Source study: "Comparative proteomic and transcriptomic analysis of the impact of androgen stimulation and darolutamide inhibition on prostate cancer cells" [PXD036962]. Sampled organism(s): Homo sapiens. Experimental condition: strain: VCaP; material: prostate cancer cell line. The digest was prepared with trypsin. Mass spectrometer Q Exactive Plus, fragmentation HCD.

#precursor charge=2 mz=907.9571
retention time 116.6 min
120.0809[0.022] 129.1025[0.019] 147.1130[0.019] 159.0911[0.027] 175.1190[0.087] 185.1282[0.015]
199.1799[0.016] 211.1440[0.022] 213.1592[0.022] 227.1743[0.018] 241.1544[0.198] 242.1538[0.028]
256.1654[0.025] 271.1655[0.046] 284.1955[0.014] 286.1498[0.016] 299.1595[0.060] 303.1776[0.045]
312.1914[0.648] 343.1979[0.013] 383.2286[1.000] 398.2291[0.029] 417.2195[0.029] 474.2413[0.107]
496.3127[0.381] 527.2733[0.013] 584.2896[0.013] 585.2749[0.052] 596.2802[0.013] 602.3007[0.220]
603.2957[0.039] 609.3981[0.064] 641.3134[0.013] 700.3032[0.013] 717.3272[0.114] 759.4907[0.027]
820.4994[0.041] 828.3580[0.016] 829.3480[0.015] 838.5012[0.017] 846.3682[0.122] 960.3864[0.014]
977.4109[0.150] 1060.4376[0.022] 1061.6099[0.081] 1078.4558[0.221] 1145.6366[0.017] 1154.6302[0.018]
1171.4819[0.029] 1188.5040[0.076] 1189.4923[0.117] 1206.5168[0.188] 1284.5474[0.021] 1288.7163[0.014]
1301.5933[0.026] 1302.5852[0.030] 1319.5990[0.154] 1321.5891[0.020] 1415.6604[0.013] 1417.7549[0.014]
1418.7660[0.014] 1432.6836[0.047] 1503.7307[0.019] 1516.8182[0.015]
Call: [+27.9949]-VIAALLQTMEDQGNQR
Probability correct: 0.90
Monoisotopic mass: 1813.8992 Da
Protein match: Importin-5 (IPO5, O00410)
Location: 442-457
Measured neutral mass: 1813.900 Da
Order not fixed by the main ion series: V1-I2
Annotated peaks: y1 +R (175.1190) | y2 +Q (303.1776) | y3 +N (417.2195) | y4 +G (474.2413) | y5 +Q (602.3007) | y6 +D (717.3272) | y7 +E (846.3682) | y8 +M (977.4109) | y9 +T (1078.4558) | y10 +Q (1206.5168) | y11 +L (1319.5990) | y12 +L (1432.6836) | y13 +A (1503.7307) | b2 +[+27.9949]-VI (241.1544) | b3 +A (312.1914) | b4 +A (383.2286) | b5 +L (496.3127) | b6 +L (609.3981) | b8 +QT (838.5012) | y2-NH3 (286.1498) | y5-NH3 (585.2749) | y6-NH3 (700.3032) | y7-H2O (828.3580) | y7-NH3 (829.3480) | y8-NH3 (960.3864) | y9-H2O (1060.4376) | y10-H2O (1188.5040) | y10-NH3 (1189.4923) | y11-H2O (1301.5933) | y11-NH3 (1302.5852) | y12-NH3 (1415.6604) | b8-H2O (820.4994) | a2 (213.1592) | a3 (284.1955) | IA internal (185.1282) | LL-CO internal (199.1799) | LL internal (227.1743) | IAA internal (256.1654) | LQT internal (343.1979)